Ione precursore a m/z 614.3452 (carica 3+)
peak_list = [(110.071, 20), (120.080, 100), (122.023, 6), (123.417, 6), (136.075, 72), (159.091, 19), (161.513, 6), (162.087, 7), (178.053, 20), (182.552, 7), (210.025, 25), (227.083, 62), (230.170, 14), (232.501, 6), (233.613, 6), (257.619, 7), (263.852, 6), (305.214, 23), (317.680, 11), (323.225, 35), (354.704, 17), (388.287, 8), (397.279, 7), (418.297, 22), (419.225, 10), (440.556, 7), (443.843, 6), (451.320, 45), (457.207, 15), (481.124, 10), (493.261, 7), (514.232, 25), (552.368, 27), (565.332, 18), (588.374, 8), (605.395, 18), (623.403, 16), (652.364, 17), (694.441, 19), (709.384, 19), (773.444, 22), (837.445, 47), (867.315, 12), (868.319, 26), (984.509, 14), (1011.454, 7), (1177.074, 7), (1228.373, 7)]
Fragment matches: 451.32: y1, 552.37: y2, 623.40: y3, 694.44: y4, 418.30: b1, 565.33: b2, 652.36: b3, 709.38: b4, 837.45: b5, 984.51: b6, 605.40: y3-H2O, 773.44: b5-CH4SO, 120.08: Imm-F, 136.08: Imm-Y, 305.21: cleaved tag
Best candidate: (+304.21)-LM(+15.99)SGQFYAATK(+304.21)
Certainty: 99%
Chemical formula: C71[13C]14H135N15[15N]4O23S
Precursor mass error: +4.8 ppm
Matched intensity: 52%
Bond coverage: 10 of 10
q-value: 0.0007
Measured neutral mass: 1840.014 Da
Stretches of unproven order: none

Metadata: The digestion used trypsin. For these measurements the instrument was Orbitrap Exploris 480. Processing: isotope clusters collapsed and converted to charge 1; other peaks left as measured.